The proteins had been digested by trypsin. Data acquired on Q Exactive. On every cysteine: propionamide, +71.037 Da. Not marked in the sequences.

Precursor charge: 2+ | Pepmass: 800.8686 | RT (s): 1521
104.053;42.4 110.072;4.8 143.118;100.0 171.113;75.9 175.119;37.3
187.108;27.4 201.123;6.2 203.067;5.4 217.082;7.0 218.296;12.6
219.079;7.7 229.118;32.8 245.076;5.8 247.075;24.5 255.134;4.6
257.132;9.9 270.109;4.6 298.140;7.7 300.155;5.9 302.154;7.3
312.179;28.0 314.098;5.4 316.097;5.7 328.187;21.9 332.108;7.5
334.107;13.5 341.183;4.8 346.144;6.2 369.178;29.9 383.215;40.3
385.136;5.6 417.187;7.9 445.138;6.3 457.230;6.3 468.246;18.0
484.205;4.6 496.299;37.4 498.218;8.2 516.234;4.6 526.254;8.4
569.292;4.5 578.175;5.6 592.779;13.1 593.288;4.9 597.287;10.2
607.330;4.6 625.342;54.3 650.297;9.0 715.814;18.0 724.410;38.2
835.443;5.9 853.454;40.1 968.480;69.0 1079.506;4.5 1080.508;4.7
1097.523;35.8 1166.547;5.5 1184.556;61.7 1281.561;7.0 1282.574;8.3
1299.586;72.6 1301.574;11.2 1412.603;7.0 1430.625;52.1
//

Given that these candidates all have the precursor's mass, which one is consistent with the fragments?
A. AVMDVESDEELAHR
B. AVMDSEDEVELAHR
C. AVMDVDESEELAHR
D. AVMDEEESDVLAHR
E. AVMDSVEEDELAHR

Result: B, AVMDSEDEVELAHR. Match counts for b and y ions: 14 for A, 17 for B, 14 for C, 13 for D and 15 for E.

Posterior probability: 99%
Fragment assignments:
- imm M, 104.053
- imm H, 110.072
- a2, 143.118
- b2, 171.113
- y1, 175.119
- int(EV-28), 201.123
- int(DS), 203.067
- int(SE), 217.082
- int(MD-28), 219.079
- int(EV), 229.118
- int(ED), 245.076
- int(MD), 247.075
- b3, 302.154
- y2, 312.179
- int(DSE-18), 314.098
- int(MDS-18), 316.097
- int(DSE), 332.108
- int(MDS), 334.107
- int(VMD), 346.144
- y3, 383.215
- y4, 496.299
- y10^2, 592.779
- y5-18, 607.330
- y5, 625.342
- y11^2, 650.297
- y12^2, 715.814
- y6, 724.410
- y7-18, 835.443
- y7, 853.454
- y8, 968.480
- y9-18, 1079.506
- y9-18 13C, 1080.508
- y9, 1097.523
- y10-18, 1166.547
- y10, 1184.556
- y11-18, 1281.561
- y11-18 13C, 1282.574
- y11, 1299.586
- y12-18, 1412.603
- y12, 1430.625